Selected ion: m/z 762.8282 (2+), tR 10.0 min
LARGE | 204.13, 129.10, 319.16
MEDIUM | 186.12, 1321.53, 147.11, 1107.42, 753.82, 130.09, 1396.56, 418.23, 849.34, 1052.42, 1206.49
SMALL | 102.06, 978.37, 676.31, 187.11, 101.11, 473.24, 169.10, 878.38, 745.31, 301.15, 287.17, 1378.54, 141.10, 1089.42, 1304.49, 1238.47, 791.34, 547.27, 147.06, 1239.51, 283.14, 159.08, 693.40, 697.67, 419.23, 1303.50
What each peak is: 101.11 is a1, 102.06 is immonium E, 129.10 is y1-H2O, 130.09 is y1-NH3, 147.11 is y1, 159.08 is int GT, 169.10 is b2-NH3, 186.12 is b2, 187.11 is y2-NH3, 204.13 is y2, 287.17 is b3, 301.15 is y3-H2O, 319.16 is y3, 418.23 is y4, 473.24 is b5, 547.27 is y5, 676.31 is y6, 753.82 is precursor-H2O 2+, 791.34 is y7, 849.34 is b8, 878.38 is y8, 978.37 is b9, 1052.42 is y9, 1089.42 is b10-H2O, 1107.42 is b10, 1206.49 is b11, 1238.47 is y11, 1303.50 is b12-H2O, 1304.49 is b12-NH3, 1321.53 is b12, 1378.54 is b13, 1396.56 is y13
Possible sequences:
- KGTGEC[Propionamide]SDEEVDGK: highly likely
PTMs: propionamide on C6; Chemical formula: C59H97N17O28S; Mass error: +0.6 ppm; Bonds covered: 12 of 13; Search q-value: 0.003; Taxon: Pteropus alecto

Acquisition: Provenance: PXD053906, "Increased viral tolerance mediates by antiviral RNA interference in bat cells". Origin (species): Pteropus alecto. Recorded for this sample: strain: PaKi (bat kidney cell line); material: cell lysate immunoprecipitate; treatment: Sindbis virus (SINV-GFP) infection; dose: MOI 0.5; time: 24 h post infection; extract: J2 anti-dsRNA antibody pull-down. The protein sample was treated with trypsin for digestion. The fragmentation method was HCD, and the measurements were made on Q Exactive HF.